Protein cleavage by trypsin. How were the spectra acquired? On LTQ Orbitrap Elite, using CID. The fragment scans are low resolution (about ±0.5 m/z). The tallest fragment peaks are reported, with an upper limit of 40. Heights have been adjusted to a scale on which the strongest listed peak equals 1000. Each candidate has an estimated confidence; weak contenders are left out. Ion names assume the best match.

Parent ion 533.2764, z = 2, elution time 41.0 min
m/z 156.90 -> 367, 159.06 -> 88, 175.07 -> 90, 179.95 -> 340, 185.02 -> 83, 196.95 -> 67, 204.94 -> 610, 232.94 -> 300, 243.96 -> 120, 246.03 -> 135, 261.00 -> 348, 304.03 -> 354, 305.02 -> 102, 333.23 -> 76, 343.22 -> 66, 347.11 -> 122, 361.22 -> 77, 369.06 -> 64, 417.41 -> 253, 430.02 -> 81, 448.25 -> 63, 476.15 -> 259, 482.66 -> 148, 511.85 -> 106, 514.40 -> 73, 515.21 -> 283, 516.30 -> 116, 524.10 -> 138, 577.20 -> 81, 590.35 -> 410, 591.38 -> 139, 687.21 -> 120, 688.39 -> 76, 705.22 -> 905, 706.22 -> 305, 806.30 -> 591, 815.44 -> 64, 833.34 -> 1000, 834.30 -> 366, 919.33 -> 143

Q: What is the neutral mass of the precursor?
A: The calculation (m/z − 1.00728) × 2 returns 1064.538 Da.

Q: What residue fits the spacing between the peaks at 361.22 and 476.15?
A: Spacing 114.93 -> aspartate (D), residue mass 115.03.

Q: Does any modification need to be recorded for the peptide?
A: No, none.

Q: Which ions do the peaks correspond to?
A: [(246.03, "y2 +VK"), (347.11, "y3 +T"), (590.35, "y5 +GW"), (705.22, "y6 +D"), (833.34, "y7 +K"), (417.41, "y7++"), (482.66, "y8++ +M"), (232.94, "b2 +TM"), (361.22, "b3 +K"), (476.15, "b4 +D"), (919.33, "b8"), (687.21, "y6-H2O"), (815.44, "y7-H2O"), (343.22, "b3-H2O"), (204.94, "a2"), (333.23, "a3"), (448.25, "a4"), (515.21, "y4-H2O or b5-H2O"), (524.10, "precursor-H2O++"), (159.06, "imm. W"), (591.38, "y5 isotope"), (706.22, "y6 isotope"), (834.30, "y7 isotope")]

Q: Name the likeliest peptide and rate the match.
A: TMKDGWTVK (0.99)

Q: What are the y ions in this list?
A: y2, y3, y5, y6, y7 and y8.

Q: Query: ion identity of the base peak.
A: Identity of m/z 833.34: y7 - the last 7 residues (KDGWTVK), charge 1+.

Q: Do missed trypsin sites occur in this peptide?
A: Number missed: 1, directly after K3.

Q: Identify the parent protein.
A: Methionine aminopeptidase (map, P0AE20), residues 216 to 224.